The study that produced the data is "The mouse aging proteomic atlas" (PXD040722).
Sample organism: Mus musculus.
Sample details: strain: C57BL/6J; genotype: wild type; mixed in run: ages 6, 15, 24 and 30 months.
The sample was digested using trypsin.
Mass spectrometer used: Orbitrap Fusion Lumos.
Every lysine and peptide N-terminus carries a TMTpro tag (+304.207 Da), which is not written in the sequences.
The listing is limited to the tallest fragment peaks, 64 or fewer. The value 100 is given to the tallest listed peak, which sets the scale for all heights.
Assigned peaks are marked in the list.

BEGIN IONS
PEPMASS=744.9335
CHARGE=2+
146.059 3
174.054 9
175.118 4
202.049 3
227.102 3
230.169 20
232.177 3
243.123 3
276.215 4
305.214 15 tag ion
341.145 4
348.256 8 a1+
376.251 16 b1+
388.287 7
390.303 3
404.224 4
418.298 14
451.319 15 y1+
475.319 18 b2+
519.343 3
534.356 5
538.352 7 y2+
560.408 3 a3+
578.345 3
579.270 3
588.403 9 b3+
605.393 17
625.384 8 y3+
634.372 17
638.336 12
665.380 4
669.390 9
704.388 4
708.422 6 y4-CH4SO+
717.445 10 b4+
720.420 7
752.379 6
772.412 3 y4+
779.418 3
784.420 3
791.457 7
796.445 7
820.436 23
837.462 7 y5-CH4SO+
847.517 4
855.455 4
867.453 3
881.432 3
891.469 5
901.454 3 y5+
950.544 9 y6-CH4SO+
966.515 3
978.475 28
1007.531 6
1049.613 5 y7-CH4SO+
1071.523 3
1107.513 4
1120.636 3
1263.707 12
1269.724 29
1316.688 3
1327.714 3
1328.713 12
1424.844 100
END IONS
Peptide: AVIEM[+15.9949]SSK
Match probability: 0.99
Chemical formula: C52[13C]14H115N11[15N]4O20S
Theoretical neutral mass: 1487.8515 Da
Explained intensity: 24%
Bonds covered: 7 of 7
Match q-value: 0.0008
Protein's organism: Mus musculus
Observed mass: 1487.852 Da
Order not shown by the fragments: none